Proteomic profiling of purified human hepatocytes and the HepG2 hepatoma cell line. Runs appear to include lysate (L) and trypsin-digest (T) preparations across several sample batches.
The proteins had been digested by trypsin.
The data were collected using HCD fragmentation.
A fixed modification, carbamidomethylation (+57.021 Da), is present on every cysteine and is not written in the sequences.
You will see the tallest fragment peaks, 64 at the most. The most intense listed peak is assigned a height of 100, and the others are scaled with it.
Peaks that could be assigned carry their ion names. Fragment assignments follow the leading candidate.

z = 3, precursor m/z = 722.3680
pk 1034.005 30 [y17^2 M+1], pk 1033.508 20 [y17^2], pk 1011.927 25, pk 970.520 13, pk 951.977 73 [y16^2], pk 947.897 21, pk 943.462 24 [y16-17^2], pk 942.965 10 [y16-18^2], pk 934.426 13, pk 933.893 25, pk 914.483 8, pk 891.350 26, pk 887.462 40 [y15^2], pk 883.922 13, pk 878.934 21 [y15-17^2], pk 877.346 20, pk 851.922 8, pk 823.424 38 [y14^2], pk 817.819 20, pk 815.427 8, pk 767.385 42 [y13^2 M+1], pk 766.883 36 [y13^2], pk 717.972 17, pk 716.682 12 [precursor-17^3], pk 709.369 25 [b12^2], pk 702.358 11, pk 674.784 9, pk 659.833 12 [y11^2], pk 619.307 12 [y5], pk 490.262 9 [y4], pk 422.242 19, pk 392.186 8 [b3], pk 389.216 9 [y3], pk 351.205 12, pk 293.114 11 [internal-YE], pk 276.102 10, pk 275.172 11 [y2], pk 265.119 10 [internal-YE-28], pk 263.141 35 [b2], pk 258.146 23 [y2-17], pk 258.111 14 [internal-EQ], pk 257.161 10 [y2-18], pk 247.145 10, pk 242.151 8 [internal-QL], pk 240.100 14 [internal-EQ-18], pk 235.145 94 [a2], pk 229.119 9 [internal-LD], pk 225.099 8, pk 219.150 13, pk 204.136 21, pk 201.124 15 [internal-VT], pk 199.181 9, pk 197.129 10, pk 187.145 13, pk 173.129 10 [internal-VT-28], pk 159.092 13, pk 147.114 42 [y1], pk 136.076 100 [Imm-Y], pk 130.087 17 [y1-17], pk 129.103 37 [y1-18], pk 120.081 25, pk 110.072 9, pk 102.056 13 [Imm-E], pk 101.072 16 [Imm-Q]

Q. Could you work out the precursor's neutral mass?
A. 2164.082 Da, which is the difference m/z − 1.00728 multiplied by 3.

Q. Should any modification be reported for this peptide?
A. No, none.

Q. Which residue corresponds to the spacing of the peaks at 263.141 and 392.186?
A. With a residue mass of 129.043, glutamate (E) matches the gap of 129.045.

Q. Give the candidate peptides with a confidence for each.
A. VYEQLDVTARELEETNQK
Est. probability: 99%

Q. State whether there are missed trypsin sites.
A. The chain stayed uncut after R10, which makes 1.